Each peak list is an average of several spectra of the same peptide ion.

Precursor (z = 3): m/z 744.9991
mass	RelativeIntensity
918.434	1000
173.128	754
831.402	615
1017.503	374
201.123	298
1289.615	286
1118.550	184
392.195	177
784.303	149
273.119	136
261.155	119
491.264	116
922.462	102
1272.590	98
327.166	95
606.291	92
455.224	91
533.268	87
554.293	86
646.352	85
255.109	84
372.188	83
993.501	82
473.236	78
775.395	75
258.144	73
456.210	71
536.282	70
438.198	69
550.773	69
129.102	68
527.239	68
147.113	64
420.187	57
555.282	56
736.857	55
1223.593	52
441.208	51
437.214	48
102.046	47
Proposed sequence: M[+15.9949]HEN[+0.9840]QQPQTEAFELSAAER, probable
Elemental formula: C92H141N27O36S | Calculated mass: 2231.9753 Da | Protein match: NADH-quinone oxidoreductase subunit E (nuoE, P0AFD1) | Protein positions: 1-19 | Residues the ladder does not order: M1-Q8, T9-E10, S15-R19
Fragment matches:
- 922.462: y8
- 533.268: y5
- 646.352: y6
- 993.501: y9
- 775.395: y7
- 1223.593: y11

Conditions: The material is from Escherichia coli. The peptide ions were fragmented by HCD.